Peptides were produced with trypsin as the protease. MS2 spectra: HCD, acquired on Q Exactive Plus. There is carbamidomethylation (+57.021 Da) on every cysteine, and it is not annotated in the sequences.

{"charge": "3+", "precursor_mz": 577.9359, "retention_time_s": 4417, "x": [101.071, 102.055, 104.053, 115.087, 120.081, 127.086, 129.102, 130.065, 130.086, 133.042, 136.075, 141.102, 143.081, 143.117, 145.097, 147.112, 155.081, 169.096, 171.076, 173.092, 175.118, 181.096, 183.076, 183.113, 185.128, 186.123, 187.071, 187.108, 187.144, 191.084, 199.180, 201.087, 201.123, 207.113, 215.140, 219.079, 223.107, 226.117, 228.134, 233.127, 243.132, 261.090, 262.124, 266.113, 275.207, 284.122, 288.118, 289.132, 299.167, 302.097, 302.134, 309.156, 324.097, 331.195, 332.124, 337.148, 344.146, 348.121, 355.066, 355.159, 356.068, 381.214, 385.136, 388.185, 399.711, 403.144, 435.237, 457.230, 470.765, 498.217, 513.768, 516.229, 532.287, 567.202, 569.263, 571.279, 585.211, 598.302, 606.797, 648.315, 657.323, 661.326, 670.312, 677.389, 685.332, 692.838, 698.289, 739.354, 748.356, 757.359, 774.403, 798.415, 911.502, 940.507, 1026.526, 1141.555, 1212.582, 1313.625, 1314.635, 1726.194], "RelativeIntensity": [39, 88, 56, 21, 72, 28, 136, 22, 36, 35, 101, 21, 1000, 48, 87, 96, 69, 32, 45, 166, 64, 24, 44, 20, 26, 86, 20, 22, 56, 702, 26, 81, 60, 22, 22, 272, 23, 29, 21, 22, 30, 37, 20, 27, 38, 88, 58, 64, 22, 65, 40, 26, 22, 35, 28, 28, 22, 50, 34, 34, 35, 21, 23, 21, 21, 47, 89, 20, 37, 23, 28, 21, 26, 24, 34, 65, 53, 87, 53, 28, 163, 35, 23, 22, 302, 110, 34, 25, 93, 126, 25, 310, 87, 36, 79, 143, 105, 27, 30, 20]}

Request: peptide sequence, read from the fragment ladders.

The neutral mass calculated from the precursor m/z 577.9359 and charge 3+ is 1730.786 Da.

y ladder (C-terminus first), start = water + proton (19.018):
y1 147.112: +128.094 = K
y2 275.207: +128.095 = K
y3 435.237: +160.030 = C(+57.02)
y4 598.302: +163.065 = Y
y5 685.332: +87.030 = S
y6 798.415: +113.083 = L/I
y7 911.502: +113.087 = L/I
y8 1026.526: +115.024 = D
y9 1141.555: +115.029 = D
y10 1212.582: +71.027 = A
y11 1313.625: +101.043 = T
Mass difference, last y ion to MH+: 418.17 = an unread stretch

b ladder as read from the N-terminus, with a proton (1.007) as the base:
b2 219.079: +218.072 = a gap that could be A + M(+15.99), or M + S
b3 348.121: +129.042 = E

Given the precursor mass, the b ion at 348.121 and the y ion at 1313.625 break bonds that are 71.05 apart: A

Partial sequence: [218.072 Da]EATADDLLSYCKK. L is written for L/I.

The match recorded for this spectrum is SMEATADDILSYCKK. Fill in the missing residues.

The gap of 218.072 is SM, calculated 218.073.
Peptide mass: 1730.786 Da (calculated).

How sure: very strong
What each peak is: 102.055 -> immonium E, 104.053 -> immonium M, 129.102 -> y1-H2O+, 130.086 -> y1-NH3+, 133.042 -> immonium C(cam), 136.075 -> immonium Y, 145.097 -> int. AT-CO, 147.112 -> y1+, 155.081 -> int. AT-H2O, 173.092 -> int. AT, 183.076 -> int. EA-H2O, 183.113 -> int. LS-H2O, 187.071 -> int. AD, 191.084 -> a2+, 201.087 -> int. EA, 201.123 -> int. LS, 219.079 -> b2+, 261.090 -> int. ME, 275.207 -> y2+, 284.122 -> int. EAT-H2O, 288.118 -> int. TAD, 289.132 -> int. CK, 302.097 -> int. ADD, 302.134 -> int. EAT, 332.124 -> int. MEA, 344.146 -> int. DDI, 348.121 -> b3+, 399.711 -> y6++, 403.144 -> int. TADD, 435.237 -> y3+, 457.230 -> int. DDIL, 513.768 -> y8++, 571.279 -> y9++, 598.302 -> y4+, 606.797 -> y10++, 648.315 -> y11-H2O++, 657.323 -> y11++, 685.332 -> y5+, 692.838 -> y12++, 748.356 -> y13-H2O++, 757.359 -> y13++, 798.415 -> y6+, 911.502 -> y7+, 1026.526 -> y8+, 1141.555 -> y9+, 1212.582 -> y10+, 1313.625 -> y11+, 1314.635 -> y11+ 13C